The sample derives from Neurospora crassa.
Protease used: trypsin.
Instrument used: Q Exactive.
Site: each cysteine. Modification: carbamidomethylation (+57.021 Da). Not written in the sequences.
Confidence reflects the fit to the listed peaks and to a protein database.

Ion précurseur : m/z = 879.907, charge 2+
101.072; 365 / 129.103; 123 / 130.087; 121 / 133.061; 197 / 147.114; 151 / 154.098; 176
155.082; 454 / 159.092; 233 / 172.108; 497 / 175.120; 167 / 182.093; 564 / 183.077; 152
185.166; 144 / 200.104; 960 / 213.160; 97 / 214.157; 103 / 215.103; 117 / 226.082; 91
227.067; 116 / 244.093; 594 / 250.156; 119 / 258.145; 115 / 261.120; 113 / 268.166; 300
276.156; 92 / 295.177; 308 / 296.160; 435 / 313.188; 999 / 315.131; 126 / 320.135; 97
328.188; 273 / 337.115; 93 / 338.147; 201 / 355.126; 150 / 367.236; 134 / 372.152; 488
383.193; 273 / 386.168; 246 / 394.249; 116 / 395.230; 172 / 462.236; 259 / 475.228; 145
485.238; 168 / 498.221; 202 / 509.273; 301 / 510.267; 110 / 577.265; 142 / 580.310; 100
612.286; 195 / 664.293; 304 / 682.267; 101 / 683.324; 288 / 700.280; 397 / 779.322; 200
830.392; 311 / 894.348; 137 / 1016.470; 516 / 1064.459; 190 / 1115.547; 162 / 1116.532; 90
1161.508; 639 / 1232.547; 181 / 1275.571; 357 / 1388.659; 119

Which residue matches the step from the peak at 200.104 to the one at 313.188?
Taking the difference yields 113.084, in agreement with leucine or isoleucine (L/I), residue mass 113.084.

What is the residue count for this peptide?
Number of residues: 16.

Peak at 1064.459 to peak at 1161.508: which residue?
With a residue mass of 97.053, proline (P) matches the gap of 97.049.

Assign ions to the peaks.
101.072,a1
129.103,y1-18
130.087,y1-17
147.114,y1
155.082,int(PG)
159.092,W immonium
172.108,a2
182.093,b2-18
183.077,b2-17
185.166,int(IV-28)
200.104,b2
213.160,int(IV)
215.103,int(VD)
258.145,y2-18
268.166,int(PGL)
276.156,y2
295.177,b3-18
296.160,b3-17
313.188,b3
328.188,int(IVD)
383.193,int(VDAP)
394.249,b4-18
395.230,b4-17
462.236,y3
498.221,int(PGLDD)
509.273,b5-18
577.265,y4
580.310,b6-18
664.293,y5
779.322,y6
894.348,y7
1064.459,y9
1161.508,y10
1232.547,y11

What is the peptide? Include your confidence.
1. QAIVDAPGLDDSDWEK (0.90)

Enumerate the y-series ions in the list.
y1, y2, y3, y4, y5, y6, y7, y9, y10 and y11.

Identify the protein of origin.
Fatty acid synthase subunit beta (cel-2, V5IMJ4), residues 831 to 846.

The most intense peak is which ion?
The peak at m/z 313.188 belongs to b3, i.e. the first 3 residues (QAI), charge 1+.

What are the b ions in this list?
b2 and b3.